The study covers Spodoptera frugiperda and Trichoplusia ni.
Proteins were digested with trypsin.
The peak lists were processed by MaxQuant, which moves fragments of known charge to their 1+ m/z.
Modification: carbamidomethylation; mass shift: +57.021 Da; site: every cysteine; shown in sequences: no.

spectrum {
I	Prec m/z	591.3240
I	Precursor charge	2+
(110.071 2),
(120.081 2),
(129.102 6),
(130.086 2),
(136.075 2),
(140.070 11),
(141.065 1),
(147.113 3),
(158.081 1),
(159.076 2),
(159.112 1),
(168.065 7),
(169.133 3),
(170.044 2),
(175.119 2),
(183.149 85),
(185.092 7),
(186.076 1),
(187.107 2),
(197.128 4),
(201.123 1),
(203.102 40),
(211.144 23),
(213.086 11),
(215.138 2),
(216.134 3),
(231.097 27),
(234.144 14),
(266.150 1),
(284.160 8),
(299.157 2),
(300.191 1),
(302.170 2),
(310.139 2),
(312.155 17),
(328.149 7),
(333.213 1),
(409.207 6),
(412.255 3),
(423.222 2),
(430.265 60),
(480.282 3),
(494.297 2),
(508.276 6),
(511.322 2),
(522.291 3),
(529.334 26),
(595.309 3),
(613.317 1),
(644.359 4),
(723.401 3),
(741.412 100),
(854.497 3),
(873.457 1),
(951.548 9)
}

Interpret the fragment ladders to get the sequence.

The precursor ion (m/z 591.3240, charge 2+) has a neutral mass of 1180.633 Da.

Starting from water plus a proton (19.018), the y series reads from the C-terminus:
y1 147.113: +128.095 = K
y2 234.144: +87.031 = S
y3 333.213: +99.069 = V
y4 430.265: +97.052 = P
y5 529.334: +99.069 = V
y6 644.359: +115.025 = D
y7 741.412: +97.053 = P
y8 854.497: +113.085 = L/I
y9 951.548: +97.051 = P
Intact peptide (MH+) less the final y ion: 230.09 = a gap that may be E + T, or M + V (this step gives no order)

The b ions, taken from the N-terminus, build up from a proton (1.007):
b2 231.097: +230.090 = a gap that may be E + T, or M + V (this step gives no order)
b3 328.149: +97.052 = P

So far the sequence reads [gap 230.090]PLPDVPVSK, with masses in place of the unread parts. L = Leu or Ile.

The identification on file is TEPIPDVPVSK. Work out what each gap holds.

The gap of 230.090 is TE, calculated 230.090.
Calculated mass 1180.634 Da; observed 1180.633 Da.

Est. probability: 0.99
Marked peaks:
147.11 → y1
234.14 → y2
333.21 → y3
430.27 → y4
529.33 → y5
644.36 → y6
741.41 → y7
854.50 → y8
951.55 → y9
231.10 → b2
328.15 → b3
129.10 → y1-H2O
130.09 → y1-NH3
216.13 → y2-H2O
412.26 → y4-H2O
511.32 → y5-H2O
723.40 → y7-H2O
213.09 → b2-H2O
310.14 → b3-H2O
423.22 → b4-H2O
203.10 → a2
159.11 → internal VS-CO
169.13 → internal VP-CO
183.15 → internal PI-CO
187.11 → internal VS
197.13 → internal VP
211.14 → internal PI
266.15 → internal PVS-H2O
284.16 → internal PVS
312.16 → internal PDV
409.21 → internal PDVP
508.28 → internal PDVPV
522.29 → internal PIPDV
595.31 → internal PDVPVS